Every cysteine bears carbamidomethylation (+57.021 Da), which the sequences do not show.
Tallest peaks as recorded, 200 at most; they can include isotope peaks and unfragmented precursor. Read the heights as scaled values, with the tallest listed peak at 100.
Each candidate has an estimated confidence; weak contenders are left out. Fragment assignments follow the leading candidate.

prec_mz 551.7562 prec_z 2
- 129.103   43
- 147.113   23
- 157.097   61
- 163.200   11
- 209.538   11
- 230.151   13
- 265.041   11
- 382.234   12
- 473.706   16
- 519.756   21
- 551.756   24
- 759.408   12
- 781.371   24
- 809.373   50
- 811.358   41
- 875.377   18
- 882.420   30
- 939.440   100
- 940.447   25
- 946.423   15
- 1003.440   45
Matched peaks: 147.113: y1 | 875.377: y7 | 946.423: y8 | 473.706: y8++ | 1003.440: y9 | 157.097: b2 | 809.373: b8 | 230.151: y2-CH4SO | 882.420: y8-CH4SO | 939.440: y9-CH4SO | 129.103: a2 | 781.371: a8 | 519.756: prec-CH4SO++ | 551.756: prec++ | 940.447: y9-CH4SO 13C
Assignment: VGATTEVEM(+15.99)K with a sodium ion in place of a proton (+21.982 Da) (unlocalised), 90%
From protein: Chaperonin GroEL (groL, A0ABD4KMS5); Residues: 381-390

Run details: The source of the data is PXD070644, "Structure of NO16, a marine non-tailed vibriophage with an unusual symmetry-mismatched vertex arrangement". Species in the dataset: Vibrio anguillarum and Elsinorevirus NO16. Sample conditions: material: SDS-PAGE gel band (60 kDa) of purified phage preparation; extract: in-gel trypsin digestion. Protease: trypsin. Recorded with HCD fragmentation (instrument: Orbitrap Exploris 240).